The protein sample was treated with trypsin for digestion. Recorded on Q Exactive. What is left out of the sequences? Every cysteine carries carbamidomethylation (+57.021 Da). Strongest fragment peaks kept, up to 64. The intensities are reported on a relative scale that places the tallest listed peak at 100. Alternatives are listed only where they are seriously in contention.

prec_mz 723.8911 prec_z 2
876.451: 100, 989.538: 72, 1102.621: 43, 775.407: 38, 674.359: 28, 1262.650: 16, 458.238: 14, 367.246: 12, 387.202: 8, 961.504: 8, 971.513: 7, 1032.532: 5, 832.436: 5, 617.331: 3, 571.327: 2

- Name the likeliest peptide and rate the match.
  - ALCLLTTGQNVTR [99%]

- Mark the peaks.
  458.238 b4; 571.327 b5; 617.331 y5; 674.359 y6; 775.407 y7; 876.451 y8; 989.538 y9; 1102.621 y10; 1262.650 y11

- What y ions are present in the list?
  y5, y6, y7, y8, y9, y10 and y11.

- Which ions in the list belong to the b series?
  b4 and b5.

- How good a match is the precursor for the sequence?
  The deviation from the calculated m/z of 723.8903 is +1.1 ppm.

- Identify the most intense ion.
  The m/z 876.451 peak is y8, meaning the last 8 residues (TTGQNVTR), charge 1+.